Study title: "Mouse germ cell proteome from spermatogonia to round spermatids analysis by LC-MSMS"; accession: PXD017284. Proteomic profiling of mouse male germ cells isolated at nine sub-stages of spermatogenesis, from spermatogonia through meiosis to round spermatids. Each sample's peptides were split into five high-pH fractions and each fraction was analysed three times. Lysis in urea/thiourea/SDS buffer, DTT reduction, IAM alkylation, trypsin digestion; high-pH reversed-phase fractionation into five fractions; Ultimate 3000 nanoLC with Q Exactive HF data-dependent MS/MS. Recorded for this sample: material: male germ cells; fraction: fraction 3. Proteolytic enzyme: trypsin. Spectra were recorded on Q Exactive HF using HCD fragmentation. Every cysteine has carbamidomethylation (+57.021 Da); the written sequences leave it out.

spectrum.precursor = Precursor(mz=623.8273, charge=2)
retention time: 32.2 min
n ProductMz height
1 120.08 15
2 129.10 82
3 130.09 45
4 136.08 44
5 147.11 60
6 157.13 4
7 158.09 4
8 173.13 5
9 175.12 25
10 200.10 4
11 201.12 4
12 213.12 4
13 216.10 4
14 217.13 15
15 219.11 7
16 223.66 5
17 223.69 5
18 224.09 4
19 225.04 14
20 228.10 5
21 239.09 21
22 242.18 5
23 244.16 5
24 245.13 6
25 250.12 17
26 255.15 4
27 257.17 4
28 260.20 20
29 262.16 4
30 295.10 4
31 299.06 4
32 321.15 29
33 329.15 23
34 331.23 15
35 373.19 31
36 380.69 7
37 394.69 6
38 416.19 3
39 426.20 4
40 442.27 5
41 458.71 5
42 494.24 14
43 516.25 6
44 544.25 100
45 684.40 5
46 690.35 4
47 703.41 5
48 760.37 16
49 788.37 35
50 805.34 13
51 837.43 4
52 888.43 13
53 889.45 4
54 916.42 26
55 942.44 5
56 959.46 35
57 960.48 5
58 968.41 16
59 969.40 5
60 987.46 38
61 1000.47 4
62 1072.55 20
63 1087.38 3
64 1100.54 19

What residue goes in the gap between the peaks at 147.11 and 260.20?
The observed gap, 113.09, agrees with the residue mass of leucine or isoleucine (L/I), 113.08.

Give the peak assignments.
y1 +K 147.11, y2 +L 260.20, y3 +A 331.23, y6 +PFQ 703.41, b3 +RGD 329.15, b4 +S 416.19, b5 +Q 544.25, b6++ +P 321.15, b7 +F 788.37, b7++ 394.69, b8 +Q 916.42, b8++ 458.71, b9 +A 987.46, b9++ 494.24, b10 +L 1100.54, y1-H2O 129.10, y1-NH3 130.09, y2-H2O 242.18, y4-NH3 442.27, y10-H2O 1072.55, a5 516.25, a7 760.37, a8 888.43, a9 959.46, internal QA 200.10, internal SQ 216.10, internal PF-CO 217.13, internal PF 245.13, internal QPF 373.19, imm(F) 120.08

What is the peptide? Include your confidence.
RGDSQPFQALK
Match probability: 99%